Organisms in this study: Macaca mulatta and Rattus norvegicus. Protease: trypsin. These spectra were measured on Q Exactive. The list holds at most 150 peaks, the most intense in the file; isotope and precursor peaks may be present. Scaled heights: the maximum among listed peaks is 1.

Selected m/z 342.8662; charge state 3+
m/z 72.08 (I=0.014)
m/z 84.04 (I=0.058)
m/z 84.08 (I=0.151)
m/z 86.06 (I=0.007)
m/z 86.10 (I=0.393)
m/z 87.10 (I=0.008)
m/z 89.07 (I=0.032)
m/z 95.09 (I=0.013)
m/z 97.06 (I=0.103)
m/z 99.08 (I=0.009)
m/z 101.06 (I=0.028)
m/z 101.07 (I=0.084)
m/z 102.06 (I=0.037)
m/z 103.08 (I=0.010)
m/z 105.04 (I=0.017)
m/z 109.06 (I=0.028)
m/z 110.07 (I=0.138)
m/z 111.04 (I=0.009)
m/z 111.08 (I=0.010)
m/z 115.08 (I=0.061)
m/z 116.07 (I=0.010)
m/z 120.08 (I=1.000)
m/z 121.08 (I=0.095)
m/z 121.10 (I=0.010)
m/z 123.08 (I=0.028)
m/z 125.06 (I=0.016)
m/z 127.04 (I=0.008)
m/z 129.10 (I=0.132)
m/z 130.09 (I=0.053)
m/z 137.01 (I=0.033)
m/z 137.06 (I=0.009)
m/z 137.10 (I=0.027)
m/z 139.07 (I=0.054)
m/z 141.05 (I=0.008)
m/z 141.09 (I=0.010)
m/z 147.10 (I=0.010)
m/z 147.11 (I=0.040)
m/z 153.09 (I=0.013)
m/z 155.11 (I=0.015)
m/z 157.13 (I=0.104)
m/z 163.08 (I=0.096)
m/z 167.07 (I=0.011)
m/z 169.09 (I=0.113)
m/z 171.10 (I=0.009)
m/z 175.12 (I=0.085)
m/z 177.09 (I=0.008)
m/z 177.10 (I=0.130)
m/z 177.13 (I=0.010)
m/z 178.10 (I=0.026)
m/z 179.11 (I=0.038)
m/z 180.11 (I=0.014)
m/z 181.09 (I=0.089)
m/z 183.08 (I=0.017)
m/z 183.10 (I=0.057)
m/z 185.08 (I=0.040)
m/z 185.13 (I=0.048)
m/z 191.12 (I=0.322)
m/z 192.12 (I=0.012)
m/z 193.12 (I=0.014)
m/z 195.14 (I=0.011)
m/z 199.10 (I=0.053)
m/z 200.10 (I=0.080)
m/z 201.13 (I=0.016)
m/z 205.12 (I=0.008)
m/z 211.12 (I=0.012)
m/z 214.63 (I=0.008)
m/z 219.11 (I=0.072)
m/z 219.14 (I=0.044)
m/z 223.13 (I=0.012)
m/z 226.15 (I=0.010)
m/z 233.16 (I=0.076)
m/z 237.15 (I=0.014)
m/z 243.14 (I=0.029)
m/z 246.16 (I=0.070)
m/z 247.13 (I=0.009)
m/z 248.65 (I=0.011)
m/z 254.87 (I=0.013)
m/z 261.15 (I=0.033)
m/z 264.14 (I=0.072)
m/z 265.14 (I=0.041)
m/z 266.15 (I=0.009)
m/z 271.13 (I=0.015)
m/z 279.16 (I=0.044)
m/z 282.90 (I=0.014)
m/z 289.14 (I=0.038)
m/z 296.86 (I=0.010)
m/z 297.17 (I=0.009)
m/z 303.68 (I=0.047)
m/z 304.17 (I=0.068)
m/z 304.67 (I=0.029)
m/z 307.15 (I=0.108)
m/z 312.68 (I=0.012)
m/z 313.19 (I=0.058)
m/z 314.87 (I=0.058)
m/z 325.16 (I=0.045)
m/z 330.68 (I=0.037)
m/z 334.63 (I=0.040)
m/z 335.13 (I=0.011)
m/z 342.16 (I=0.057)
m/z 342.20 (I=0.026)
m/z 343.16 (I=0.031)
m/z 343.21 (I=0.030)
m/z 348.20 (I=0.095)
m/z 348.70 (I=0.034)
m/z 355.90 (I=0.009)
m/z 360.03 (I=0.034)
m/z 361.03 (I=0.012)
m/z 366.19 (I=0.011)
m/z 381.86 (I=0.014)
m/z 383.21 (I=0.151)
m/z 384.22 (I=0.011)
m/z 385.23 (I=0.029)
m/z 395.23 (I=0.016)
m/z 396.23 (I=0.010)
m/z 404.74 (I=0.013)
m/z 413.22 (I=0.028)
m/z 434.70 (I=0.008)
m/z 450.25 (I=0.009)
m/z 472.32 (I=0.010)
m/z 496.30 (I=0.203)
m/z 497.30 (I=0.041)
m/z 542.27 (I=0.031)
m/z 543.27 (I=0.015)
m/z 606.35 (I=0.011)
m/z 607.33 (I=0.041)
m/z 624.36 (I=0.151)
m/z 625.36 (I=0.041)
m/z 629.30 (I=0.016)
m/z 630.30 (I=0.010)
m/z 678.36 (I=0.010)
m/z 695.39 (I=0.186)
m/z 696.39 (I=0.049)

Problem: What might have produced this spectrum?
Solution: AFLAQIHAR (confidence 99%)

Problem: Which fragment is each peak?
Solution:
ion	m/z
y_1	175.12
y_2	246.16
y_3	383.21
y_4	496.30
y_4++	248.65
y_5	624.36
y_5++	312.68
y_6	695.39
y_6++	348.20
y_7++	404.74
b_2	219.11
y_3-NH3	366.19
y_5-NH3	607.33
y_5-NH3++	304.17
a_2	191.12
LA-CO internal	157.13
LA internal	185.13
AQ internal	200.10
LAQ internal	313.19
AQIH internal	450.25
imm. Q-NH3	84.04
imm. L/I	86.10
imm. Q	101.07
imm. H	110.07
imm. F	120.08
imm. L/I M+1	87.10
imm. F M+1	121.08
a_2 M+1	192.12
y_5-NH3++ M+1	304.67
y_6++ M+1	348.70
y_3 M+1	384.22
y_4 M+1	497.30
y_5 M+1	625.36
y_6 M+1	696.39

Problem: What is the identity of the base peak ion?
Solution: Ion imm. F is the peak at m/z 120.08: the immonium ion of phenylalanine.

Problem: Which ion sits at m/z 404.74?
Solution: m/z 404.74: y_7++, the last 7 residues (LAQIHAR), charge 2+.

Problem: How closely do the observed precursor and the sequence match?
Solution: A theoretical m/z of 342.8663 puts the error at -0.3 ppm.